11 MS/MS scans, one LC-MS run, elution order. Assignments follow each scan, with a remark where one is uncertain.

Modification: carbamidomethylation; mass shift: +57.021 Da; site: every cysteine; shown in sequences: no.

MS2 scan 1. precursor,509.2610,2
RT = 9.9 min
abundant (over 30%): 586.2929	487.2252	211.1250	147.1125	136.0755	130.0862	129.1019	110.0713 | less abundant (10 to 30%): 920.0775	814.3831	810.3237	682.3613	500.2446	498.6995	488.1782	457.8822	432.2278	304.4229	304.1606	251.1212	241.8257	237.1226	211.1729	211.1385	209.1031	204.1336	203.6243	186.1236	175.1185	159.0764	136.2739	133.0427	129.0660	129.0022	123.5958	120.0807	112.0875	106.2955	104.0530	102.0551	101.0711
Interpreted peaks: 147.1125 y1 +K | 204.1336 y2 +G | 432.2278 y4 +PM | 487.2252 b5 | 586.2929 b6 +V | 814.3831 b8 +PM | 129.1019 y1-H2O | 130.0862 y1-NH3 | 186.1236 y2-H2O | 104.0530 immonium M | 112.0875 immonium R-NH3
Assignment: RTGGDVPMGK
Confidence: fairly confident, 85%
Also possible: another sequence or form (doubtful, 15%)
Mods: none | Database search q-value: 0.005 | From protein: Acetyl-coenzyme A synthetase (LOC116287700, A0A6P8H1G6)

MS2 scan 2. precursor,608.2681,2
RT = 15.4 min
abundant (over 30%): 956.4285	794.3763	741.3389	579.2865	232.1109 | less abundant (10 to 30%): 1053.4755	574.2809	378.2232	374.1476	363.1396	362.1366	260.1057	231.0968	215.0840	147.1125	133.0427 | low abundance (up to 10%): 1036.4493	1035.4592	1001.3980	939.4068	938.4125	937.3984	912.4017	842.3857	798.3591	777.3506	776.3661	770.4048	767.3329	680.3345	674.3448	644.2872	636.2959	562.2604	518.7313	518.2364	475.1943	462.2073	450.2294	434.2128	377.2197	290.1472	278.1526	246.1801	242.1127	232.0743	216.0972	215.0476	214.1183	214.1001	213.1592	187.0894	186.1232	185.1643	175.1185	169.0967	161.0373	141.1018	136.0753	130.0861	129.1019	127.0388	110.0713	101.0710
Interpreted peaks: none
Assignment: not identified

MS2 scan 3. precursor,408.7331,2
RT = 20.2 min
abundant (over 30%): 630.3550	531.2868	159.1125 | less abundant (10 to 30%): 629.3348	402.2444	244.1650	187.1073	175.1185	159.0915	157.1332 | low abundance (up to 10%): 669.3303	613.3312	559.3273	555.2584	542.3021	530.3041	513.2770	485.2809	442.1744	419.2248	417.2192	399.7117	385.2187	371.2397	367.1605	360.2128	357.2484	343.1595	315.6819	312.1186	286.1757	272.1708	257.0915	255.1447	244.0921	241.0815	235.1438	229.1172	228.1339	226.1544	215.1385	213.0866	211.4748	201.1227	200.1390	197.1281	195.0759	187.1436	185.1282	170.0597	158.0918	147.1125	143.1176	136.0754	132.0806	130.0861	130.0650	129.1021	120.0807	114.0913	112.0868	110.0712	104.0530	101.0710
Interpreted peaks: 175.1185 y1 +R | 402.2444 y3 +NI | 531.2868 y4 +E | 630.3550 y5 +V | 315.6819 y5++ | 187.1073 b2 +SV | 286.1757 b3 +V | 158.0918 y1-NH3 | 385.2187 y3-NH3 | 513.2770 y4-H2O | 613.3312 y5-NH3 | 159.1125 a2 | 200.1390 internal NI-CO | 201.1227 internal VE-CO | 228.1339 internal NI | 229.1172 internal VE | 244.0921 internal EN | 343.1595 internal VEN | 112.0868 immonium R-NH3
Assignment: SVVENIR
Confidence: tentative, 50%
Also possible: another sequence or form (tentative, 50%)

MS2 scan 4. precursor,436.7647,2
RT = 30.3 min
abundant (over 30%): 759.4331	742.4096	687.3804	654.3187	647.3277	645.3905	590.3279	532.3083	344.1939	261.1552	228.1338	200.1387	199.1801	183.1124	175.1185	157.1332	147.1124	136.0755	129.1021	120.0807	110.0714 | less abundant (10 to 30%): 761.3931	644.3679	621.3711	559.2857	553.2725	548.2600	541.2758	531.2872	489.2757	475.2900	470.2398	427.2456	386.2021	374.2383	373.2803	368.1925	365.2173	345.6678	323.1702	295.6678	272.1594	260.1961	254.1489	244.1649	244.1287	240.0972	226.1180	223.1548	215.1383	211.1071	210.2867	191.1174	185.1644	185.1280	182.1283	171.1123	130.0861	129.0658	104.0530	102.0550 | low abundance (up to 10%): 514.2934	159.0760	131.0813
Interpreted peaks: 147.1124 y1 +K | 261.1552 y2 +N | 374.2383 y3 +I | 475.2900 y4 +T | 532.3083 y5 +G | 645.3905 y6 +L | 759.4331 y7 +N | 228.1338 b2 +IN | 129.1021 y1-H2O | 130.0861 y1-NH3 | 244.1287 y2-NH3 | 514.2934 y5-H2O | 742.4096 y7-NH3 | 211.1071 b2-NH3 | 200.1387 a2 | 254.1489 internal LGT-H2O | 272.1594 internal LGT | 386.2021 internal NLGT
Assignment: INLGTINK
Confidence: confident, 99%
Mods: none | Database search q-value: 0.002 | From protein: Uncharacterized protein LOC116293405 (LOC116293405, A0A6P8HNS4)

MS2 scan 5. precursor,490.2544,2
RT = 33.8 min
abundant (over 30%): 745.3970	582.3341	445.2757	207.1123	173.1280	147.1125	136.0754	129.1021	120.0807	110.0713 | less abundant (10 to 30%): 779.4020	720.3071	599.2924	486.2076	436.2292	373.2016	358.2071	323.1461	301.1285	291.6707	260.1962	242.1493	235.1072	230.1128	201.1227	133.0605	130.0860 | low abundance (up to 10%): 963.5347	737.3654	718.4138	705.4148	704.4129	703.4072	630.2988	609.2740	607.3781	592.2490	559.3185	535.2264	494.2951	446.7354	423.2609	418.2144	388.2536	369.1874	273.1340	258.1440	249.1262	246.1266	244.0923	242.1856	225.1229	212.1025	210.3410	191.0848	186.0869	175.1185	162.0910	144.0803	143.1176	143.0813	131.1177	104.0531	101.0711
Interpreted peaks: none
Assignment: not identified

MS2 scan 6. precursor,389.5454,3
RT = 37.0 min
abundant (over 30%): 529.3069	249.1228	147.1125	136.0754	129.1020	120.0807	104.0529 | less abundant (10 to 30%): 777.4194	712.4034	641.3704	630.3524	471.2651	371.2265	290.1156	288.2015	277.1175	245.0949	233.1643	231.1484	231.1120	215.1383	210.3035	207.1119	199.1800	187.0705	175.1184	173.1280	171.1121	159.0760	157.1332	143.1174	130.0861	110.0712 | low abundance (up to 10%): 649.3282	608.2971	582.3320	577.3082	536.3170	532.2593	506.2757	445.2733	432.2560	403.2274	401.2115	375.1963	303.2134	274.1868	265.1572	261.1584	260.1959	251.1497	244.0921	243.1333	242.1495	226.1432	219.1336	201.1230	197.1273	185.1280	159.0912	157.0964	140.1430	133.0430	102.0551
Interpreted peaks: 147.1125 y1 +K | 303.2134 y2 +R | 432.2560 y3 +E | 529.3069 y4 +P | 265.1572 y4++ | 630.3524 y5 +T | 777.4194 y6 +F | 261.1584 b2 +LF | 129.1020 y1-H2O | 130.0861 y1-NH3 | 233.1643 a2 | 102.0551 immonium E | 120.0807 immonium F
Assignment: LFEFTPERK
Confidence: confident, 99%
Mods: none | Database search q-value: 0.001 | From protein: Calcium-transporting ATPase (LOC116299017, A0A6P8IDH5)

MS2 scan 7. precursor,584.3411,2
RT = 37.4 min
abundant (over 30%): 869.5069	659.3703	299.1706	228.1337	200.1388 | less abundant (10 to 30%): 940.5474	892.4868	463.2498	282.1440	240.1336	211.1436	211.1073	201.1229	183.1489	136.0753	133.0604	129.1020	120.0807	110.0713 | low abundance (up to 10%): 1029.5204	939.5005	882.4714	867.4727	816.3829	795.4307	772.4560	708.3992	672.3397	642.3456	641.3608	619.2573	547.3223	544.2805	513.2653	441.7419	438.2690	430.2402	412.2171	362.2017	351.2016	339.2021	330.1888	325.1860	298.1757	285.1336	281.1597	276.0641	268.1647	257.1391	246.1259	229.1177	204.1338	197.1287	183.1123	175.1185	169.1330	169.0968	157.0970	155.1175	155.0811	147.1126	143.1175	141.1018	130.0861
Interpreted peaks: none
Assignment: no reliable match

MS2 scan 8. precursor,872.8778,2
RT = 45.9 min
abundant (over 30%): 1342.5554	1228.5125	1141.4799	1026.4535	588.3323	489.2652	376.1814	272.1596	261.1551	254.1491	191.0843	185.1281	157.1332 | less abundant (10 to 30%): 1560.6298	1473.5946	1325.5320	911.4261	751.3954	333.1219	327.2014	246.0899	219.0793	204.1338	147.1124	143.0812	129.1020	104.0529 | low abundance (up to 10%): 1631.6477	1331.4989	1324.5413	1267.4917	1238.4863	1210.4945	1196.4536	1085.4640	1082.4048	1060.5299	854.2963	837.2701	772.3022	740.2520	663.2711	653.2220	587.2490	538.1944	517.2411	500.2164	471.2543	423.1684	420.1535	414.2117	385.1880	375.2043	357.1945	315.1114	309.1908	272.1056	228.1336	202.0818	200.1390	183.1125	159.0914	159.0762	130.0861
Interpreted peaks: none
Assignment: unknown

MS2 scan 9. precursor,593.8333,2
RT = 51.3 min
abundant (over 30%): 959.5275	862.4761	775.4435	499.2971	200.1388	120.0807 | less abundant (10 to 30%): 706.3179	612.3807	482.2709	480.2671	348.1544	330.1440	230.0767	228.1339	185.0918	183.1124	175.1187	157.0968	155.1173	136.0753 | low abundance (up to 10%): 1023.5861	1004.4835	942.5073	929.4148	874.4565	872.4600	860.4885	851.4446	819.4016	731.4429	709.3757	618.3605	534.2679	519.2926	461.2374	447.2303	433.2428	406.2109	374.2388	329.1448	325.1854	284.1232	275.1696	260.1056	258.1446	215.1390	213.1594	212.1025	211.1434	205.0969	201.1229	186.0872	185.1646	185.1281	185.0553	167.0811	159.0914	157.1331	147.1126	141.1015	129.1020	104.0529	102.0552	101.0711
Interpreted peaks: 175.1187 y1 +R | 499.2971 y4 +PLN | 612.3807 y5 +I | 775.4435 y6 +Y | 862.4761 y7 +S | 959.5275 y8 +P | 480.2671 y8++ | 228.1339 b2 +NL | 325.1854 b3 +P | 482.2709 y4-NH3 | 942.5073 y8-NH3 | 200.1388 a2 | 157.0968 internal PS-CO | 167.0811 internal PS-H2O | 185.0918 internal PS | 211.1434 internal LP | 330.1440 internal PSY-H2O | 348.1544 internal PSY | 461.2374 internal LPSY | 136.0753 immonium Y
Assignment: NLPSYIPLNR
Confidence: fairly confident, 95%
Mods: none | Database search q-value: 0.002 | From protein: Uncharacterized protein LOC116307005 (LOC116307005, A0A6P8J4T9)

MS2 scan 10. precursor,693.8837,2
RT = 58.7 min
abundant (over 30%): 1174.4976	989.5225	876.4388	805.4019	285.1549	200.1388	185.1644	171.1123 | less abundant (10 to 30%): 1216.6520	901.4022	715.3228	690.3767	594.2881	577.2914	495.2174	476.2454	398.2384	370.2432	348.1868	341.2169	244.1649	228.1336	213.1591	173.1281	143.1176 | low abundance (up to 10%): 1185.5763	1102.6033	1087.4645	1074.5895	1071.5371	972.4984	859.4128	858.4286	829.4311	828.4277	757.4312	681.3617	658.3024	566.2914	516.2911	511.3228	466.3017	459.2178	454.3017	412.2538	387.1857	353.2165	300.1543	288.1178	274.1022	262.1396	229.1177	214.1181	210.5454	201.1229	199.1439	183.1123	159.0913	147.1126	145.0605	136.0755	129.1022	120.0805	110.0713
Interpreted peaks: 147.1126 y1 +K | 262.1396 y2 +D | 876.4388 y7 | 989.5225 y8 +L | 228.1336 b2 +IN | 398.2384 b4 +AV | 511.3228 b5 +L | 129.1022 y1-H2O | 858.4286 y7-H2O | 859.4128 y7-NH3 | 972.4984 y8-NH3 | 200.1388 a2 | 370.2432 a4 | 285.1549 internal NAV
Assignment: INAVLCEVILDK
Confidence: tentative, 50%
Also possible: another sequence or form (tentative, 50%)

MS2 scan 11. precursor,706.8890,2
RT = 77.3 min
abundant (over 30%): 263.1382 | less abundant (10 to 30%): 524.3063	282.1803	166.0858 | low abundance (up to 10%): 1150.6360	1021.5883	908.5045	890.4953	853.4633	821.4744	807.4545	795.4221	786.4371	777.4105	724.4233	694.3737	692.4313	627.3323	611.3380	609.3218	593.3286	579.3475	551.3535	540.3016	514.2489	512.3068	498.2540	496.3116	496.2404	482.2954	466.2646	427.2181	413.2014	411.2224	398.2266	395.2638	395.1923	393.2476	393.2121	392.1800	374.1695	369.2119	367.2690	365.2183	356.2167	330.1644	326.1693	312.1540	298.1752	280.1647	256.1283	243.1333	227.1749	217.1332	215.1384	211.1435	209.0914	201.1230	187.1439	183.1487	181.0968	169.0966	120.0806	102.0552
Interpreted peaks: none
Assignment: no confident match

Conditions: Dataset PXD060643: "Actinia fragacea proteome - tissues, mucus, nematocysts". The sample material stems from Actinia fragacea. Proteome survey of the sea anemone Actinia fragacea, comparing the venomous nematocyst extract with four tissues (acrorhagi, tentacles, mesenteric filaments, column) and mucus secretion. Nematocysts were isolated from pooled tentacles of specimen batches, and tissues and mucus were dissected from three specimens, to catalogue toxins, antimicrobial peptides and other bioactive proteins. Sample details: material: nematocysts; extract: SDT buffer protein extract, trypsin digest. Enzyme used for proteolysis: trypsin. The instrument was Q Exactive HF.